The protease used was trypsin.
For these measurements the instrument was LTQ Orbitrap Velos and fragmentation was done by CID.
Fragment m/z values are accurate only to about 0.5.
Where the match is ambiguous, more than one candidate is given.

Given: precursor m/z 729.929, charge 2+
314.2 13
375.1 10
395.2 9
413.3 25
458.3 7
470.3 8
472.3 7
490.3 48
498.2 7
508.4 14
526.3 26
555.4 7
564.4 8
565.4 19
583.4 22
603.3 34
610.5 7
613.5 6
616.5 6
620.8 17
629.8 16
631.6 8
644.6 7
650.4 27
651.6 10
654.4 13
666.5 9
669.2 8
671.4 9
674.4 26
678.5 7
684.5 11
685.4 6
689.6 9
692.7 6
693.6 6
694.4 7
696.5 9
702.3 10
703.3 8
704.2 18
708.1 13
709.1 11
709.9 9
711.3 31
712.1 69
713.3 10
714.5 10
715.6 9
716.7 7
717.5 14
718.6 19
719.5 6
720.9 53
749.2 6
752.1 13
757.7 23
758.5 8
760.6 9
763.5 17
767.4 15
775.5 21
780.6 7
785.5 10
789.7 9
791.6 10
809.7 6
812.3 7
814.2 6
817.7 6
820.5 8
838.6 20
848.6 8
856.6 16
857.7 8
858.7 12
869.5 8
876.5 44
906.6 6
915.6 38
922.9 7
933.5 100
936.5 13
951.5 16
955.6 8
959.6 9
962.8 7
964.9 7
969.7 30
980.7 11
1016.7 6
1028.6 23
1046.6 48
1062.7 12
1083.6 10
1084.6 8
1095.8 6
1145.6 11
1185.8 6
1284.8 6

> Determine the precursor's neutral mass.
1457.843 Da. Working: subtract the proton mass 1.00728 from the m/z, then multiply by 2.

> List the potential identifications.
SILVLGTTALDTVR
Certainty: 99%

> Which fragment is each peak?
y4 at 490.3 | y5 at 603.3 | y6 at 674.4 | y7 at 775.5 | y8 at 876.5 | y9 at 933.5 | y10 at 1046.6 | y11 at 1145.6 | b3 at 314.2 | b4 at 413.3 | b5 at 526.3 | b6 at 583.4 | b7 at 684.5 | b8 at 785.5 | b9 at 856.6 | b10 at 969.7 | b11 at 1084.6 | b12 at 1185.8 | b13 at 1284.8 | y4-H2O at 472.3 | y10-H2O at 1028.6 | b4-H2O at 395.2 | b5-H2O at 508.4 | b6-H2O at 565.4 | b7-H2O at 666.5 | b9-H2O at 838.6 | a6 at 555.4 | p-H2O^2 at 720.9 | b7 M+1 at 685.4 | b9 M+1 at 857.7

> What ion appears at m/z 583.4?
What appears at m/z 583.4 is b6, namely the first 6 residues (SILVLG), charge 1+.

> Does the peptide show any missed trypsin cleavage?
No missed sites.

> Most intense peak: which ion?
m/z 933.5 corresponds to y9, i.e. the last 9 residues (GTTALDTVR), charge 1+.

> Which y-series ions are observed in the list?
y4, y5, y6, y7, y8, y9, y10 and y11.